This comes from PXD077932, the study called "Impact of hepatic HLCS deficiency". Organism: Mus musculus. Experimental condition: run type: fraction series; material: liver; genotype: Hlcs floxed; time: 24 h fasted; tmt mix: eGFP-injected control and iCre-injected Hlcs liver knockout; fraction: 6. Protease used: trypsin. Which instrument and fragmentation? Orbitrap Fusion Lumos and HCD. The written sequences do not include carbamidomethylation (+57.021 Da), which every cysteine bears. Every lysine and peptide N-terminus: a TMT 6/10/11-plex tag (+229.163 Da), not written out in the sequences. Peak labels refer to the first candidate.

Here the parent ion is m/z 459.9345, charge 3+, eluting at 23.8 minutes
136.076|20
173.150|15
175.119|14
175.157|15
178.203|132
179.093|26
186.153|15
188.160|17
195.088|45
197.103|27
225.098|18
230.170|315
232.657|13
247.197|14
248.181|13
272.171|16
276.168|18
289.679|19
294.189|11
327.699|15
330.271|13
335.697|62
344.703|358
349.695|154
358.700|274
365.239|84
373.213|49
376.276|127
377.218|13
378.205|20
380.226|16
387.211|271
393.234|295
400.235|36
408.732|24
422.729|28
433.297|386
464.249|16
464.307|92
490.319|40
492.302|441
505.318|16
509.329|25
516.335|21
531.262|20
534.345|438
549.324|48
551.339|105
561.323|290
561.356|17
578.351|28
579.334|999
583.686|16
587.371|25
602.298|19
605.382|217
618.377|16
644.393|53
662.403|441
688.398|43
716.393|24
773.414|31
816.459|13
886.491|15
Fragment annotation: y1 at 376.276 | y2 at 433.297 | y3 at 534.345 | y4 at 605.382 | y5 at 662.403 | y6^2 at 400.235 | y7 at 886.491 | b1 at 393.234 | b2 at 492.302 | b3 at 579.334 | b4 at 716.393 | b4^2 at 358.700 | b5 at 773.414 | b5^2 at 387.211 | b6^2 at 422.729 | y3-H2O at 516.335 | y4-H2O at 587.371 | y4-H2O^2 at 294.189 | y5-H2O at 644.393 | b3-H2O at 561.323 | b4-H2O^2 at 349.695 | b5-H2O^2 at 378.205 | b7-H2O^2 at 464.249 | a1 at 365.239 | a2 at 464.307 | a3 at 551.339 | a4 at 688.398 | internal HG at 195.088 | internal SH-CO at 197.103 | internal SH at 225.098 | imm(Y) at 136.076 | tag ion at 230.170
Sequences that fit: {"YVSHGATGK": 0.99}
PTMs: only the fixed ones | Formula: C56[13C]8H102N14[15N]2O17 | Monoisotopic mass: 1376.7818 Da | Matched intensity: 83% | Backbone bonds with an ion: 8 of 8 | Protein: Argininosuccinate synthase (Ass1, P16460) | Protein positions: 113-121 | Taxon: Mus musculus | Order taken from the database: none